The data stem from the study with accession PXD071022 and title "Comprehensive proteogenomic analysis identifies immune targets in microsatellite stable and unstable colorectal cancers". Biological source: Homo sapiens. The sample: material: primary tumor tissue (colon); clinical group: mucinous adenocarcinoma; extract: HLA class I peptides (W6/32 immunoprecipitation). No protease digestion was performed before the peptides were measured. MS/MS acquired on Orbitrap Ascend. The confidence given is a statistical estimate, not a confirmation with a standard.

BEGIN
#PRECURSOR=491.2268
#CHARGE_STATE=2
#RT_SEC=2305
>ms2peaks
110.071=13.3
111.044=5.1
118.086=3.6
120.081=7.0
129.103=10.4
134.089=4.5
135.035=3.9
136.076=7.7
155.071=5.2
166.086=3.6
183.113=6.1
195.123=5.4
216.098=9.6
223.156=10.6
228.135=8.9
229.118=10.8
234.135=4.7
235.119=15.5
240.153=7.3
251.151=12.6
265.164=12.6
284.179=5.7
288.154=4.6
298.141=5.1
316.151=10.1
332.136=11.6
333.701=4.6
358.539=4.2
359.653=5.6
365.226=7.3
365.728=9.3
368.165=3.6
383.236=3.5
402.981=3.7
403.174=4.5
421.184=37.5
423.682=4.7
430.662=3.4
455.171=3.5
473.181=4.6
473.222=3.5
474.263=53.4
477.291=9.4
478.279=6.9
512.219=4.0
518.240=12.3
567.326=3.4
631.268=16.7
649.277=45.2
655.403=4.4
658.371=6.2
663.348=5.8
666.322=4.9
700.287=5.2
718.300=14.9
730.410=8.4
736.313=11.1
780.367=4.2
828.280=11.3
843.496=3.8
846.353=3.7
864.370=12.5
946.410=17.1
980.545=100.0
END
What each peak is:
mz,ion
118.086,y(1)
235.119,b(2)
421.184,b(4)
518.240,b(5)
649.277,b(6)
736.313,b(7)
864.370,b(8)
228.135,y(2)-H2O
229.118,y(2)-NH3
316.151,y(3)-NH3
332.136,b(3)-H2O
403.174,b(4)-H2O
631.268,b(6)-H2O
718.300,b(7)-H2O
359.653,b(7)-H2O++
846.353,b(8)-H2O
423.682,b(8)-H2O++
512.219,int. PDAPM
110.071,imm H
Ranking:
#1 HPDAPMSQV, probability 99%
Modifications: none | Elemental formula: C41H64N12O14S | Calculated mass: 980.4386 Da | Precursor mass error: +0.5 ppm | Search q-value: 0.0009 | Neutral mass: 980.439 Da